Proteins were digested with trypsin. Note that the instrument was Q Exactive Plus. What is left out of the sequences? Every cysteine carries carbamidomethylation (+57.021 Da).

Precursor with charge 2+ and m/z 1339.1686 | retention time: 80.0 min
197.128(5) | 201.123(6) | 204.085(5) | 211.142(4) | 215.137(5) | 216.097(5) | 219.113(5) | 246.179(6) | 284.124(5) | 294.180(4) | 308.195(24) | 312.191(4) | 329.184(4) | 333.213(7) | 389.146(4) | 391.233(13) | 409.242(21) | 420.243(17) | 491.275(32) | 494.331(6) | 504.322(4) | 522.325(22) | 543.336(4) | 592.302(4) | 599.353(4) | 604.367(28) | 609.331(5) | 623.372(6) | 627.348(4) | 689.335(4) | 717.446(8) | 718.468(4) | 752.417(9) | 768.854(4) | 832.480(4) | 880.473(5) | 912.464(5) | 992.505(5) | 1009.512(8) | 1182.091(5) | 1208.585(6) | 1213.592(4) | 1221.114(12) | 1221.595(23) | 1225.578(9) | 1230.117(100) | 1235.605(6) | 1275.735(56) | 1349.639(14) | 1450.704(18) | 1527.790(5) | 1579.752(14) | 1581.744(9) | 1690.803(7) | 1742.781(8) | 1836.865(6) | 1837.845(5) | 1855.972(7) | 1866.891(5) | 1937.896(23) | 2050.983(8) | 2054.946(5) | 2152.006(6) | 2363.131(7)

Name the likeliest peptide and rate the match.
#1 FAPPLTITEQETDECLDIIASSVK	near certain

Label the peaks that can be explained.
y22^2+ = 1230.12, y5 = 491.28, y6 = 604.37, int. PPL = 308.20, y22-NH3^2+ = 1221.60, y17 = 1937.90, int. PPLTI = 522.33, int. PPLT = 409.24, y13 = 1450.70, y4 = 420.24, y14 = 1579.75, y12 = 1349.64, y22-H2O^2+ = 1221.11, y7 = 717.45, y18 = 2050.98, y15-NH3 = 1690.80, y3 = 333.21, y16 = 1836.87, y2 = 246.18, y19 = 2152.01, int. PPLTIT = 623.37, int. LT = 215.14, int. LT-H2O = 197.13, b6-H2O = 609.33, b2 = 219.11, b6 = 627.35, int. CLD = 389.15, y8 = 832.48, a6 = 599.35, int. PL = 211.14, int. PLT-H2O = 294.18, int. PLT = 312.19

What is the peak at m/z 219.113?
m/z 219.113 is due to b2, that is, the first 2 residues (FA), charge 1+.